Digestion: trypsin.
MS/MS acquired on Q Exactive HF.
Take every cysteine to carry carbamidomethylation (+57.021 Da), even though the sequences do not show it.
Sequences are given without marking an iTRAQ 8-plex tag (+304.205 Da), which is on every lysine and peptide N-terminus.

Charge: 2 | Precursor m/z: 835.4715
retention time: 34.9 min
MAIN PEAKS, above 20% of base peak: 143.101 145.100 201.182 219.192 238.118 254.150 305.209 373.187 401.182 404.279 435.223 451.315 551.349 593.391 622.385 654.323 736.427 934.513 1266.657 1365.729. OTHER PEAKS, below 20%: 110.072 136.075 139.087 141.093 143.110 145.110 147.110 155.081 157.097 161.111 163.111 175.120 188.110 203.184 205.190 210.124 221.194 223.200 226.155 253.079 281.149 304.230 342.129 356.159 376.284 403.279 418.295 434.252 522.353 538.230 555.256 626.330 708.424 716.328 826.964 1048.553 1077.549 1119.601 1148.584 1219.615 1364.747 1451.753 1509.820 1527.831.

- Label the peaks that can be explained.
  whole tag = 305.209, internal PED = 342.129, a1 = 376.284, b1 = 404.279, y1 = 451.315, y2 = 522.353, b2 = 551.349, y3 = 593.391, b3 = 622.385, y4 = 708.424, b4 = 736.427, precursor-NH3 2+ = 826.964, y6 = 934.513, y7 = 1048.553, b7 = 1077.549, y8 = 1119.601, b8 = 1148.584, b9 = 1219.615, y9 = 1266.657

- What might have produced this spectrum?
  1) VFANPEDAAK - 0.99

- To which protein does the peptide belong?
  Microsomal glutathione S-transferase 1 (C7M84_018083, A0A423SIL3), residues 17 to 26.